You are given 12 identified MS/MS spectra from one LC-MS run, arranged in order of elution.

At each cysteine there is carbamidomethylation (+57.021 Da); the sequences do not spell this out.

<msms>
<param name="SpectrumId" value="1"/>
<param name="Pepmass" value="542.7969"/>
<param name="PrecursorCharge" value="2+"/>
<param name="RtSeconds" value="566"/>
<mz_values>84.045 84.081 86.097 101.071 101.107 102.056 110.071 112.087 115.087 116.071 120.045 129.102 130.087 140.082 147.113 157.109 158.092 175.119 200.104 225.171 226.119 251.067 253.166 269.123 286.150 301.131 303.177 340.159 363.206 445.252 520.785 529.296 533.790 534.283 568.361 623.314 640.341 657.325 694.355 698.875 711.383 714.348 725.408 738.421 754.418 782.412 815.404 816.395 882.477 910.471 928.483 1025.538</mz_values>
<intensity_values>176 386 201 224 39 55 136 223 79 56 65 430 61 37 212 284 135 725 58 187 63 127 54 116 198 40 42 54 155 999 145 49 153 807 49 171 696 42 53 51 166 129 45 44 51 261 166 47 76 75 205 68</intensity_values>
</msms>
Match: RLTGPDAAQR
Confidence: 99%
Calculated monoisotopic mass: 1083.5785 Da | Stretches of unproven order: P5-D6
Annotated peaks:
mz,ion
84.045,Imm-Q-NH3
86.097,Imm-L/I
101.071,Imm-Q
112.087,Imm-R-NH3
157.109,y1-H2O+
158.092,y1-NH3+
175.119,y1+
200.104,internal AQ
253.166,b2-NH3+
286.150,y2-NH3+
303.177,y2+
445.252,y4+
533.790,precursor-H2O++
534.283,precursor-NH3++
623.314,b6-NH3+
640.341,b6+
657.325,y6+
694.355,b7-NH3+
711.383,b7+
714.348,y7+
754.418,a8+
782.412,b8+
815.404,y8+
882.477,a9+
910.471,b9+
928.483,y9+

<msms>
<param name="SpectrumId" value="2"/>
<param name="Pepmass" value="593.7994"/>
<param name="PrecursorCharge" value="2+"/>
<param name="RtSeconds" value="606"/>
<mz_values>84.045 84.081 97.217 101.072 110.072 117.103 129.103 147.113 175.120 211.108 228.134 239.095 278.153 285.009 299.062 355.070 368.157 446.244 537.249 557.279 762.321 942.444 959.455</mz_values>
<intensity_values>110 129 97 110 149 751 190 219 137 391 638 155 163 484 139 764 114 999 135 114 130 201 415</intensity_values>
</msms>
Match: VQQEQQPAMK
Confidence: 90%
Calculated monoisotopic mass: 1185.5812 Da | Stretches of unproven order: V1-Q2, Q3-Q6, P7-A8
Annotated peaks:
mz,ion
84.045,Imm-E-H2O
84.081,Imm-K-NH3
101.072,Imm-Q
129.103,y1-H2O+
147.113,y1+
211.108,b2-NH3+
228.134,b2+
278.153,y2+
446.244,y4+
557.279,y5-NH3+
959.455,y8+

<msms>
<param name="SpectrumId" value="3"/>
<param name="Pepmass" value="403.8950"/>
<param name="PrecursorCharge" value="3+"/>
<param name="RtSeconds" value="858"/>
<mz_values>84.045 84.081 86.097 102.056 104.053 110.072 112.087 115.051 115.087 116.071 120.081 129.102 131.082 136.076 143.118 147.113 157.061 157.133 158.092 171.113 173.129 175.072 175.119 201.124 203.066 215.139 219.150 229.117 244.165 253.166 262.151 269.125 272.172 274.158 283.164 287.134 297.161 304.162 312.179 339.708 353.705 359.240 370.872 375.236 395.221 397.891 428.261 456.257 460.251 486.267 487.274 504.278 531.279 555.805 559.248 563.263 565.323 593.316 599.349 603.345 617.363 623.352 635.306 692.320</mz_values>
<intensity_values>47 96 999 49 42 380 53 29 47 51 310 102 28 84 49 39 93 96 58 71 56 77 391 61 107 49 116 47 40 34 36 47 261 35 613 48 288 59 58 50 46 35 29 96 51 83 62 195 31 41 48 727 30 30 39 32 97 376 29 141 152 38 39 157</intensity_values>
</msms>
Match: LRGEHLTVER
Confidence: 99%
Calculated monoisotopic mass: 1208.6626 Da | Stretches of unproven order: L1-E4, T7-V8
Annotated peaks:
mz,ion
84.045,Imm-E-H2O
86.097,Imm-L/I
102.056,Imm-E
110.072,Imm-H
112.087,Imm-R-NH3
158.092,y1-NH3+
173.129,internal TV-CO
175.119,y1+
201.124,internal TV
215.139,internal LT
229.117,internal VE
253.166,b2-NH3+
287.134,y2-NH3+
297.161,b5++
304.162,y2+
353.705,b6++
395.221,b7-H2O++
397.891,precursor-H2O+++
428.261,a4+
456.257,b4+
486.267,y4-H2O+
504.278,y4+
565.323,a5+
593.316,b5+
599.349,y5-H2O+
617.363,y5+

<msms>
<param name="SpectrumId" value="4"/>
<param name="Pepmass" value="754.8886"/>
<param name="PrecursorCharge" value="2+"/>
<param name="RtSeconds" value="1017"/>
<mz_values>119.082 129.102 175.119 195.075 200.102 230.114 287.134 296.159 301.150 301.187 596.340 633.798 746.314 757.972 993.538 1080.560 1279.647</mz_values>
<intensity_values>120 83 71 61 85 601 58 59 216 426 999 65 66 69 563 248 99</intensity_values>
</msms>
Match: TQAQSPAQTPPTPGK
Confidence: 90%
Calculated monoisotopic mass: 1507.7631 Da | Stretches of unproven order: T1-Q2, P6-T9, P10-T12, P13-K15
Annotated peaks:
mz,ion
129.102,y1-H2O+
200.102,internal QA
230.114,b2+
287.134,internal AQS
296.159,internal TPP
301.150,b3+
301.187,y3+
596.340,y6+
993.538,y10+
1080.560,y11+

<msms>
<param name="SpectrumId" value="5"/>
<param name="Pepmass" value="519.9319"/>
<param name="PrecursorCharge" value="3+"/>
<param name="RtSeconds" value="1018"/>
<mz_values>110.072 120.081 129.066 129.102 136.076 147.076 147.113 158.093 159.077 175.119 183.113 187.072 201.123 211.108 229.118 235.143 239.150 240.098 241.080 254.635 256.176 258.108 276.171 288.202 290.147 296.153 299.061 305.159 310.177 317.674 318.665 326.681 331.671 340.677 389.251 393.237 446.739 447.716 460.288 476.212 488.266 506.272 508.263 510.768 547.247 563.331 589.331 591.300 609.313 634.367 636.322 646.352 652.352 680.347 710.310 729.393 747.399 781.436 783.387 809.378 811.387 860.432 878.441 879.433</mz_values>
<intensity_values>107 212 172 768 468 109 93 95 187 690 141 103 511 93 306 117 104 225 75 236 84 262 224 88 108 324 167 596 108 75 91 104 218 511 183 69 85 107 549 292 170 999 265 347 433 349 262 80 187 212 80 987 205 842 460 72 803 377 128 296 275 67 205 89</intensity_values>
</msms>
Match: VRHDTAMTGEATLR
Confidence: 99%
Calculated monoisotopic mass: 1556.7729 Da | Stretches of unproven order: V1-R2
Annotated peaks:
mz,ion
110.072,Imm-H
120.081,b2-NH3++
158.093,y1-NH3+
159.077,internal TG
175.119,y1+
187.072,internal GE
239.150,b2-NH3+
240.098,internal GEA-H2O
254.635,b4++
256.176,b2+
258.108,internal GEA
288.202,y2+
296.153,b5-H2O++
305.159,b5++
331.671,b6-H2O++
340.677,b6++
389.251,y3+
393.237,b3+
447.716,b8-H2O++
460.288,y4+
508.263,b4+
589.331,y5+
591.300,b5-H2O+
609.313,b5+
646.352,y6+
652.352,a6+
680.347,b6+
729.393,y7-H2O+
747.399,y7+
811.387,b7+
860.432,y8-H2O+
878.441,y8+
Likely interfering peptide: EVVYAGEDR, charge 2, m/z 519.25; its peaks: b2+ 229.118, y2+ 290.147, y4+ 476.212, y5+ 547.247, y6+ 710.310, y7+ 809.378

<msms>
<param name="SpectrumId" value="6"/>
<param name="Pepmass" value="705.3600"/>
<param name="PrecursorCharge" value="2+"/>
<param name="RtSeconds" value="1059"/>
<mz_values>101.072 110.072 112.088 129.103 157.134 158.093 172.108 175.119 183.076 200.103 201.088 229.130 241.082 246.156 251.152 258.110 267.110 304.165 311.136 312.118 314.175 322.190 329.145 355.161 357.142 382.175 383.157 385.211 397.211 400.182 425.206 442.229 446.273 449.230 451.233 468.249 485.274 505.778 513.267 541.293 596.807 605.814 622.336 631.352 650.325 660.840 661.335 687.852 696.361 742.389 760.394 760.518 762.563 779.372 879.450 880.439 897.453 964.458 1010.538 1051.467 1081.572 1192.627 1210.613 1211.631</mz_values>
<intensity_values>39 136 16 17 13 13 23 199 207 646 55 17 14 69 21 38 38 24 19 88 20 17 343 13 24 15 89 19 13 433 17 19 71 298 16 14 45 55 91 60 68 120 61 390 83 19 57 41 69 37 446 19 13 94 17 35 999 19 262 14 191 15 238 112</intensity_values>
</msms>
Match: AQEAIHEGQSLAR
Confidence: 99%
Calculated monoisotopic mass: 1408.7059 Da | Stretches of unproven order: A1-Q2, G8-Q9, S10-L11
Annotated peaks:
mz,ion
101.072,Imm-Q
110.072,Imm-H
112.088,Imm-R-NH3
158.093,y1-NH3+
172.108,a2+
175.119,y1+
183.076,b2-NH3+
200.103,b2+
201.088,internal EA
229.130,y2-NH3+
246.156,y2+
251.152,internal IH
258.110,internal QE
267.110,internal HE
311.136,b3-H2O+
312.118,b3-NH3+
322.190,internal AIH
329.145,b3+
382.175,b4-H2O+
383.157,b4-NH3+
400.182,b4+
442.229,internal QEAI
446.273,y4+
449.230,y8++
451.233,internal EAIH
485.274,a5+
505.778,y9++
513.267,b5+
541.293,y10++
596.807,y11-H2O++
605.814,y11++
631.352,y6+
650.325,b6+
660.840,y12-H2O++
661.335,y12-NH3++
696.361,precursor-H2O++
742.389,y7-H2O+
760.394,y7+
779.372,b7+
879.450,y8-H2O+
897.453,y8+
964.458,b9+
1010.538,y9+
1081.572,y10+
1210.613,y11+

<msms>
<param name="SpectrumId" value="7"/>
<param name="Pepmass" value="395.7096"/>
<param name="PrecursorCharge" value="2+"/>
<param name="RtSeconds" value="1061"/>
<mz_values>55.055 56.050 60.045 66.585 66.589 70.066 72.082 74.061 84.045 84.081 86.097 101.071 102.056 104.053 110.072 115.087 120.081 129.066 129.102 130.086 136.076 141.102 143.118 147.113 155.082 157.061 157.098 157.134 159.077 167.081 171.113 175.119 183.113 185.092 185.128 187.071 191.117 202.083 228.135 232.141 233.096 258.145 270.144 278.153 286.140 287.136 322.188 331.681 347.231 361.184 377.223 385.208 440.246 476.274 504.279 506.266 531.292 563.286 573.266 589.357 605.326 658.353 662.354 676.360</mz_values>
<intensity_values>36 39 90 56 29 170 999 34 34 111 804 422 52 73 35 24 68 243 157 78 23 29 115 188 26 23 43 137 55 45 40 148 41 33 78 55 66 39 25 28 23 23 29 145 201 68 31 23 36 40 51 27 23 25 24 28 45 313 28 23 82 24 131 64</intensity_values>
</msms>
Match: GAVGEVMK
Confidence: 99%
Calculated monoisotopic mass: 789.4055 Da | Stretches of unproven order: G1-A2
Annotated peaks:
mz,ion
72.082,Imm-V
84.045,Imm-E-H2O
84.081,Imm-K-NH3
101.071,a2+
102.056,Imm-E
104.053,Imm-M
129.066,b2+
129.102,y1-H2O+
130.086,y1-NH3+
143.118,internal AV-CO
147.113,y1+
157.098,internal VG
159.077,internal GE-CO
171.113,internal AV
187.071,internal GE
228.135,b3+
278.153,y2+
286.140,internal VGE
331.681,y6++
377.223,y3+
385.208,internal VGEV
506.266,y4+
563.286,y5+
662.354,y6+

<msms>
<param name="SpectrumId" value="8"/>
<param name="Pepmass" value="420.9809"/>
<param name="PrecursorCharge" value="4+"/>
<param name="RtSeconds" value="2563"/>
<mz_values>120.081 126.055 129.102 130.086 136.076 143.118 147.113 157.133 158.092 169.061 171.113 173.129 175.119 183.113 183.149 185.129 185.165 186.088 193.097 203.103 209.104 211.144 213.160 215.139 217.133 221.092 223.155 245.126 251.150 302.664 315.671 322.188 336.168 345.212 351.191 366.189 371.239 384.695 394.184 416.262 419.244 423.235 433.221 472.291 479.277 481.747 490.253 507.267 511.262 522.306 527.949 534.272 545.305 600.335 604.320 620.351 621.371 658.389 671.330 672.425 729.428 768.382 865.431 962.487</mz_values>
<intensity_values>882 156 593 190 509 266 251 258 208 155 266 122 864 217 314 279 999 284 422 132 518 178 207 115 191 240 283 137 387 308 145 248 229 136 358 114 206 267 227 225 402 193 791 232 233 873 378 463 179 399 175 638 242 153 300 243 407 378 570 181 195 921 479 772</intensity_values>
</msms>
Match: VLGQAHLPPPHDMLR
Confidence: 99%
Calculated monoisotopic mass: 1679.8930 Da | Stretches of unproven order: G3-L7, M13-L14
Annotated peaks:
mz,ion
143.118,internal LG-CO
158.092,y1-NH3+
171.113,internal LG
175.119,y1+
183.149,internal LP-CO
185.165,a2+
186.088,internal GQ
209.104,internal AH
211.144,internal LP
213.160,b2+
223.155,internal HL-CO
251.150,internal HL
322.188,internal AHL
336.168,y5++
384.695,y6++
394.184,internal GQAH
419.244,y3+
433.221,y7++
481.747,y8++
490.253,y13+++
527.949,y14+++
534.272,y4+
671.330,y5+
768.382,y6+
865.431,y7+
962.487,y8+

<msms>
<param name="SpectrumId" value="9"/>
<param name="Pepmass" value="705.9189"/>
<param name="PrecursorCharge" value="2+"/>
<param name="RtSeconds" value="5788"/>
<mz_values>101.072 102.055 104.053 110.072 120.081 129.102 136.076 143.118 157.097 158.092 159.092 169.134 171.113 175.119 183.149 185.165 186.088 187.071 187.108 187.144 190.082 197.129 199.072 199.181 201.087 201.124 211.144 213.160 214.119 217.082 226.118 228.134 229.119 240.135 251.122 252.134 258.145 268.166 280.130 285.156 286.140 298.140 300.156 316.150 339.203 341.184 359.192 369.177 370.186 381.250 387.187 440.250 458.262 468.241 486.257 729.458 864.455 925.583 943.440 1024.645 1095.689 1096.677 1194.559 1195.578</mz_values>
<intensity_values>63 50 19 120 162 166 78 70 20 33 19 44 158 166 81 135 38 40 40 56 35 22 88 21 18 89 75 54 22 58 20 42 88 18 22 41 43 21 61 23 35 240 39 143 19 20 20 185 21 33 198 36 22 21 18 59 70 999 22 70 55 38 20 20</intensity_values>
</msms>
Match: ESVAVPVALLSGLR
Confidence: 90%
Calculated monoisotopic mass: 1409.8242 Da | Stretches of unproven order: E1-S2, P6-V7, A8-L13
Annotated peaks:
mz,ion
102.055,a1+
143.118,internal VA-CO
158.092,y1-NH3+
169.134,internal VP-CO
171.113,internal VA
175.119,y1+
187.108,internal SV
197.129,internal VP
199.072,b2-H2O+
201.124,internal LS
217.082,b2+
240.135,internal SVA-H2O
258.145,internal SVA
268.166,internal AVP
298.140,b3-H2O+
316.150,b3+
359.192,a4+
369.177,b4-H2O+
381.250,internal PVAL
387.187,b4+
458.262,a5+
468.241,b5-H2O+
486.257,b5+
729.458,y7+
925.583,y9+
1024.645,y10+
1095.689,y11+

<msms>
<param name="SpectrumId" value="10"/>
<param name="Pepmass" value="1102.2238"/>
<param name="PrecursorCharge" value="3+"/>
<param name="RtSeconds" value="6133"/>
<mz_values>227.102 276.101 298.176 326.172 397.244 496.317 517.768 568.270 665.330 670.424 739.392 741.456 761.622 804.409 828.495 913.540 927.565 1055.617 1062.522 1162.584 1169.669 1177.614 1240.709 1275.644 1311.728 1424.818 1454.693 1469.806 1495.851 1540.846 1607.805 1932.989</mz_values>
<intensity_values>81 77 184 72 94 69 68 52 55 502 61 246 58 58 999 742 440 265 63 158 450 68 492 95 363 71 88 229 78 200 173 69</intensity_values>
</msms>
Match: QFKGFMTYLGDCPTYALAANQVSAPTALLR
Confidence: 90%
Calculated monoisotopic mass: 3303.6420 Da | Stretches of unproven order: Q1-Y15, P25-R30
Annotated peaks:
mz,ion
670.424,y6+
741.456,y7+
828.495,y8+
927.565,y9+
1055.617,y10+
1169.669,y11+
1240.709,y12+
1311.728,y13+
1424.818,y14+
1495.851,y15+

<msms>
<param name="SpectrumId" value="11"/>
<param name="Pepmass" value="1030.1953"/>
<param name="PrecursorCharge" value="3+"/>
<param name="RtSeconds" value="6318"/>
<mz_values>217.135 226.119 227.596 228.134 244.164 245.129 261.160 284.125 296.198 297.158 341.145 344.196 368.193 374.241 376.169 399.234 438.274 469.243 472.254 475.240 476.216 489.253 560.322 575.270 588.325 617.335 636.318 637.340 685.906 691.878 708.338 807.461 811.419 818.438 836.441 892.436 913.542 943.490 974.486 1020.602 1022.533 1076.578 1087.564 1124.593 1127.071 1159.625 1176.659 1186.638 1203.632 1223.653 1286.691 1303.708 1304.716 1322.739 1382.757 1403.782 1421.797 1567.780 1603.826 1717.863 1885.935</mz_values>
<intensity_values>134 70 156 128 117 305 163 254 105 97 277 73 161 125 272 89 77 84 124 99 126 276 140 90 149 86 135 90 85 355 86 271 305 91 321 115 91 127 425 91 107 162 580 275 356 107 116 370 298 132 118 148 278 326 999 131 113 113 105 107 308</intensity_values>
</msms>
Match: VPFMLFTPAGAAPADGYPVVIYGHGLTGNR
Confidence: 90%
Calculated monoisotopic mass: 3087.5640 Da | Stretches of unproven order: V1-F3, F6-T7, P8-A12, P13-A14, D15-Y17, P18-V19, G23-H24, L26-R30
Annotated peaks:
mz,ion
217.135,internal PF-CO
226.119,internal PAG
245.129,internal PF
261.160,internal LF
284.125,internal PAD
296.198,internal PVV
297.158,internal PAGA
341.145,internal PADG
344.196,b3+
368.193,internal PAGAA
376.169,internal PFM
475.240,b4+
489.253,internal PFML
560.322,y5+
588.325,b5+
617.335,y6+
691.878,y13++
811.419,y8+
818.438,b7-H2O+
836.441,b7+
943.490,y18++
974.486,y9+
1087.564,y10+
1127.071,y23++
1186.638,y11+
1203.632,b12+
1382.757,y13+
1717.863,y16+
1885.935,y18+

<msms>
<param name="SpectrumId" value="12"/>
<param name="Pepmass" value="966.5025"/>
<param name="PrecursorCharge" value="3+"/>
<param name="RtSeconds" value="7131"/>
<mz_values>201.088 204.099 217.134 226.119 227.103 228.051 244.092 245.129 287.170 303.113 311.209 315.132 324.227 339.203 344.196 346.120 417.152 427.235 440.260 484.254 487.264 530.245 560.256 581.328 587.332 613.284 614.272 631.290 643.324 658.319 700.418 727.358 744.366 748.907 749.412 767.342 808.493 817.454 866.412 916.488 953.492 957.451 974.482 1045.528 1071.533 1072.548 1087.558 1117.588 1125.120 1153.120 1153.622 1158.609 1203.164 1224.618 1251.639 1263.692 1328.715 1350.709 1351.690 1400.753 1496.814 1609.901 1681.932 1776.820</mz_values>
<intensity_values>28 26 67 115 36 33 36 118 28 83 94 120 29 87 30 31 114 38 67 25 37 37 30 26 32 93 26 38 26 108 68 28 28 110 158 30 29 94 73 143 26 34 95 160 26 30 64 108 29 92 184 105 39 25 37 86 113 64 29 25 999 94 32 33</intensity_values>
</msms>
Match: ADQPFVTLNCAAIPAGLLESELFGHVK
Confidence: 90%
Calculated monoisotopic mass: 2896.4793 Da | Stretches of unproven order: A1-Q3, P4-V6, T7-A12, P14-A15, G16-L17, S20-E21, G24-K27
Annotated peaks:
mz,ion
217.134,internal PF-CO
226.119,internal QP
244.092,internal DQ
245.129,internal PF
303.113,internal CAA
315.132,b3+
339.203,internal IPAG
344.196,internal PFV
346.120,internal NCA
417.152,internal NCAA
440.260,y4+
581.328,internal PAGLLE
587.332,y5+
658.319,b6+
700.418,y6+
748.907,y14++
749.412,y14++ M+1
916.488,y8+
1045.528,y9+
1158.609,y10+
1328.715,y12+
1496.814,y14+
1609.901,y15+

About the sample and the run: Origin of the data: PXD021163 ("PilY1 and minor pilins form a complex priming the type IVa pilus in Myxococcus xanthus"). Sample from Myxococcus xanthus DK 1622. The sample: strain: DK1622 derivative. Proteins were subjected to digestion with trypsin. Measured on Q Exactive.